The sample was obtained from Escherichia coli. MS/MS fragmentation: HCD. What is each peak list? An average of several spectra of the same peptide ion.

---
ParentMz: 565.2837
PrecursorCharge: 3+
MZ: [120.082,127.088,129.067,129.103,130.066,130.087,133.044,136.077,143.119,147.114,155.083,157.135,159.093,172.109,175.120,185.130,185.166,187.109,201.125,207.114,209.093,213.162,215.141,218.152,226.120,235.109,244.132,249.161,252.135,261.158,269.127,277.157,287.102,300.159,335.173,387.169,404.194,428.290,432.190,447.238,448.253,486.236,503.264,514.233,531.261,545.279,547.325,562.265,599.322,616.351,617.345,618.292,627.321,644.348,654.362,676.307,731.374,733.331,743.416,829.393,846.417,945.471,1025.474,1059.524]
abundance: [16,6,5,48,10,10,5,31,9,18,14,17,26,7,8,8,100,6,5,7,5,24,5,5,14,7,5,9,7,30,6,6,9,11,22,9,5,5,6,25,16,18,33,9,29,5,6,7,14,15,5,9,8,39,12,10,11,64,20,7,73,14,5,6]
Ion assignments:
| m/z | ion |
|---|---|
| 147.11 | y_1 |
| 261.16 | y_2 |
| 447.24 | y_3 |
| 562.27 | y_4 |
| 676.31 | y_5 |
| 733.33 | y_6 |
| 846.42 | y_7 |
| 1059.52 | y_9 |
| 213.16 | b_2 |
| 129.10 | y_1-18 |
| 130.09 | y_1-17 |
| 244.13 | y_2-17 |
| 829.39 | y_7-17 |
| 185.17 | a_2 |
| 287.10 | internal GND |
| 136.08 | immonium Y |
| 159.09 | immonium W |
Candidate: VLY(+57.02)AMNVLGNDWNK (secure)
PTMs: carbamidomethylation on Y3 | Theoretical neutral mass: 1692.8294 Da | Cleavages seen: 9 of 13 | From protein: DNA gyrase subunit A (gyrA, P0AES4) | Residues: 48-61 | Order not fixed by the main ion series: V1-L2, Y3-M5, N6-V7